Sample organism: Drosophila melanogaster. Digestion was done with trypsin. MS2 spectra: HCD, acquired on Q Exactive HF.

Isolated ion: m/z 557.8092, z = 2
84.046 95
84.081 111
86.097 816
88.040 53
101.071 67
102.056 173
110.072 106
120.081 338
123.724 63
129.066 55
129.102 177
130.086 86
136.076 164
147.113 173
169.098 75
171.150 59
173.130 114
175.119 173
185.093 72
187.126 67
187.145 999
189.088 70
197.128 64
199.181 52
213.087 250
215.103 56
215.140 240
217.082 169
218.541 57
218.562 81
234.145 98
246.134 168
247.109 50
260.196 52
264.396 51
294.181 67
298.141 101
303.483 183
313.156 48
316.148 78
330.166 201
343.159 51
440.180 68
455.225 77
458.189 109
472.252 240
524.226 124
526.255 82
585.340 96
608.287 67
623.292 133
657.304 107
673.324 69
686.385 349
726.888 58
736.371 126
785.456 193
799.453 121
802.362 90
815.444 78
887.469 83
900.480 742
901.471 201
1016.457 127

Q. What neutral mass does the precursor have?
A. The calculation (m/z − 1.00728) × 2 returns 1113.604 Da.

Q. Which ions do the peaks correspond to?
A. 175.119 y1; 472.252 y4; 585.340 y5; 686.385 y6; 785.456 y7; 900.480 y8; 215.140 b2; 330.166 b3; 455.225 y4-NH3; 197.128 b2-H2O; 187.145 a2; 169.098 int PA; 215.103 int DV; 298.141 int PAE; 84.046 immonium E-H2O; 86.097 immonium L/I; 88.040 immonium D; 102.056 immonium E

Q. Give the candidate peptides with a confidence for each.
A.
1) TIDVTIPAER, firm